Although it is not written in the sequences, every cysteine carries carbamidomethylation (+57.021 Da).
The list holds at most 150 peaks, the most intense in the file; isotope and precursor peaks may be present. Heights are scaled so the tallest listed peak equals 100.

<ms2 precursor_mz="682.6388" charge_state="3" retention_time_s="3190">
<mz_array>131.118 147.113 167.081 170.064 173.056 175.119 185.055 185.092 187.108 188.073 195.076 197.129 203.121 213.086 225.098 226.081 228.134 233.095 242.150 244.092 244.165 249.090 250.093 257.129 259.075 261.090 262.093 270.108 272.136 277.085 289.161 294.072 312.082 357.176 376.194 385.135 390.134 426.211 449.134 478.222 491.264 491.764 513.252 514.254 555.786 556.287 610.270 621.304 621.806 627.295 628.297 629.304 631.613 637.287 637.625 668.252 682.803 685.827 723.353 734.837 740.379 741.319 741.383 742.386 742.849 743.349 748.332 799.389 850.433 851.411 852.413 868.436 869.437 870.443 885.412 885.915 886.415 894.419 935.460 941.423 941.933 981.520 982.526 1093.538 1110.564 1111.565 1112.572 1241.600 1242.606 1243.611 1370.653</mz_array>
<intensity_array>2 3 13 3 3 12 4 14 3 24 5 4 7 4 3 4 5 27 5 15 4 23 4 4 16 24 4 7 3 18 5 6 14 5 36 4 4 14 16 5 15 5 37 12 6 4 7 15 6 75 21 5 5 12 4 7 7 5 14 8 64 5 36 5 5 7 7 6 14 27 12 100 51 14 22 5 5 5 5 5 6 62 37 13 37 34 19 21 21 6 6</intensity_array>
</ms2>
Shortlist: {"M[Oxidation]EGDLNEMEIQLNHSNR": 0.99}
Modifications: oxidation on M1
Elemental formula: C81H132N26O32S2
Intensity explained: 87%
Bonds covered: 14 of 16
Measured neutral mass: 2044.895 Da
Peaks accounted for: 173.056 internal GD | 175.119 y1 | 213.086 b2-CH4SO | 225.098 internal HS | 226.081 internal NE-H2O | 228.134 internal LN | 233.095 internal EM-CO | 242.150 internal IQ | 244.092 internal NE | 249.090 a2 | 250.093 a2 13C | 257.129 y4 2+ | 259.075 b2-H2O | 261.090 internal EM | 262.093 internal EM 13C | 270.108 b3-CH4SO | 272.136 y2-NH3 | 277.085 b2 | 289.161 y2 | 357.176 internal LNE | 376.194 y3 | 385.135 b4-CH4SO | 390.134 internal EME | 426.211 y7-NH3 2+ | 449.134 b4 | 491.264 y8 2+ | 491.764 y8 2+ 13C | 513.252 y4 | 514.254 y4 13C | 555.786 y9 2+ | 556.287 y9 2+ 13C | 610.270 y5-NH3 | 621.304 y10 2+ | 621.806 y10 2+ 13C | 627.295 y5 | 628.297 y5 13C | 629.304 y5 13C2 | 685.827 y11 2+ | 723.353 y6-NH3 | 740.379 y6 | 741.383 y6 13C | 742.386 y6 13C2 | 742.849 y12 2+ | 743.349 y12 2+ 13C | 799.389 y13 2+ | 850.433 y7-H2O | 851.411 y7-NH3 | 852.413 y7-NH3 13C | 868.436 y7 | 869.437 y7 13C | 870.443 y7 13C2 | 885.412 y15 2+ | 885.915 y15 2+ 13C | 886.415 y15 2+ 13C2 | 941.423 y16-NH3 2+ | 941.933 y16-NH3 2+ 13C | 981.520 y8 | 982.526 y8 13C | 1093.538 y9-NH3 | 1110.564 y9 | 1111.565 y9 13C | 1112.572 y9 13C2 | 1241.600 y10 | 1242.606 y10 13C | 1243.611 y10 13C2 | 1370.653 y11

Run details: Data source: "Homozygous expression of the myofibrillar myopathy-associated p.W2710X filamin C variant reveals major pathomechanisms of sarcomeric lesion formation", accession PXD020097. Derived from Mus musculus. The sample: material: soleus muscle fiber sarcoplasm, laser-microdissected; extract: tryptic digest. Enzyme used for proteolysis: trypsin. What were the spectra measured on? Q Exactive.